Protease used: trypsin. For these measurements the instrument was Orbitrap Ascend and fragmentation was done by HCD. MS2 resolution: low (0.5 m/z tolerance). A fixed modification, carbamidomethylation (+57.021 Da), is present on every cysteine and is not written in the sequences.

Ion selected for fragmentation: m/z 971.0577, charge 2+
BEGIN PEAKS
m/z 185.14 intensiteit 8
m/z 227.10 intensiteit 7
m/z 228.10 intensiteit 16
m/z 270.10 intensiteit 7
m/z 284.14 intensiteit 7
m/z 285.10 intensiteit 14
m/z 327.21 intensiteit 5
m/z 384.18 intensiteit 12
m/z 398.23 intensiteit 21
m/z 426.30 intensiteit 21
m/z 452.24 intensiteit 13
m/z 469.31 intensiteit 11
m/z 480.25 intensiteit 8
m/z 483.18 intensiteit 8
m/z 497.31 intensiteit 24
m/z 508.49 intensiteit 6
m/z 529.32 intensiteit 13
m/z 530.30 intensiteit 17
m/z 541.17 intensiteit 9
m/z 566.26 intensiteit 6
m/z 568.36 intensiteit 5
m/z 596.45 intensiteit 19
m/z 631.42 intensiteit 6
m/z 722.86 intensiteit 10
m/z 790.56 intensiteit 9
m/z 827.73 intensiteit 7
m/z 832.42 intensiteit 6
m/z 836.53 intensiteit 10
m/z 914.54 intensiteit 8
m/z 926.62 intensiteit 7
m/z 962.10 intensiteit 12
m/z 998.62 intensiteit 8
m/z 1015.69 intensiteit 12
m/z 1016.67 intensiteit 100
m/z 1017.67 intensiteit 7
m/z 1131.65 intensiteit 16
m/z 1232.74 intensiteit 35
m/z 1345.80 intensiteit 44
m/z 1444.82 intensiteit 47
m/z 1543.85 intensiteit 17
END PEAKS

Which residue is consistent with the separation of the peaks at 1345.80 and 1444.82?
The step is 99.02; valine (V) has residue mass 99.07 and matches it.

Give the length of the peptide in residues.
Peptide length = 17 residues.

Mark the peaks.
y1 (185.14), b3 (270.10), b4 (398.23), y3 (426.30), a5 (469.31), b5-NH3 (480.25), b5 (497.31), y4 (541.17), y9 2+ (566.26), a6 (568.36), b6 (596.45), y12 2+ (722.86), y6 (790.56), y14-H2O 2+ (827.73), y14 2+ (836.53), y16 2+ (914.54), precursor-H2O 2+ (962.10), y8-H2O (998.62), y8 (1016.67), y8 iso1 (1017.67), y9 (1131.65), y10 (1232.74), y11 (1345.80), y12 (1444.82), y13 (1543.85)

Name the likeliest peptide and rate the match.
LGVQVVITDPEK[Label:13C(6)15N(2)]LDQIR[Label:13C(6)15N(4)] (confident, 99%)

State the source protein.
T-complex protein 1 subunit alpha (TCP1, P17987), residues 248 to 264.

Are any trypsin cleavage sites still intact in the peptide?
None were missed.